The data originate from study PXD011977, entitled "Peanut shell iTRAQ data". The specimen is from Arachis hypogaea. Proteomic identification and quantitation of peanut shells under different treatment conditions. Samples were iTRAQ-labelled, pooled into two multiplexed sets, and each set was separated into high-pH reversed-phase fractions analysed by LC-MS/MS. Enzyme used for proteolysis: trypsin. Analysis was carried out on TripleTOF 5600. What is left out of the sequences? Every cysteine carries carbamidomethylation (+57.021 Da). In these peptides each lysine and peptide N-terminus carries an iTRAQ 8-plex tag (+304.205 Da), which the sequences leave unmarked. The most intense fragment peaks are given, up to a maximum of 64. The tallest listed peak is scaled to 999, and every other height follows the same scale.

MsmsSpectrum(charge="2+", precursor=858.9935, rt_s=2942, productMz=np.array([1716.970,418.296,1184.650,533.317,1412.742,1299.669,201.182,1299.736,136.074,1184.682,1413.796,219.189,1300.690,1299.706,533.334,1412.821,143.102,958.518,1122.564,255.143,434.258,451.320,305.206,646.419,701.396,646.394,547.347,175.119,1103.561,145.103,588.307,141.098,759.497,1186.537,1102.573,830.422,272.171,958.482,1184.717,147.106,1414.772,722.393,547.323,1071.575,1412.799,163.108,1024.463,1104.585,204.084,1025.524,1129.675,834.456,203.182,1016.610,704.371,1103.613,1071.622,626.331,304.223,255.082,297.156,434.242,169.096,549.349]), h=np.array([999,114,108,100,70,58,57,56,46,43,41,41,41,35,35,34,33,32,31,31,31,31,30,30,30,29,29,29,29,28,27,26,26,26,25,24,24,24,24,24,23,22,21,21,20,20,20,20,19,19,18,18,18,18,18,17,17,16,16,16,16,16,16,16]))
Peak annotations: {"1716.970": "p", "418.296": "b1", "1184.650": "y10", "533.317": "b2", "1299.706": "y11", "255.143": "y2-NH3", "646.419": "b3", "701.396": "y6", "175.119": "y1", "588.307": "y5", "759.497": "b4", "830.422": "y7", "272.171": "y2", "958.482": "y8", "1071.575": "y9", "1129.675": "b7", "1016.610": "b6"}
Peptide call: IDLLQEITQSPR (confidence 99%)
Formula: C68[13C]7H129N20[15N]O24 | Theoretical neutral mass: 1715.9725 Da | Precursor error: -0.0 ppm | Share of listed intensity explained: 55% | Cleavages seen: 9 of 11 | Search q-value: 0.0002 | Order taken from the database: T8-S10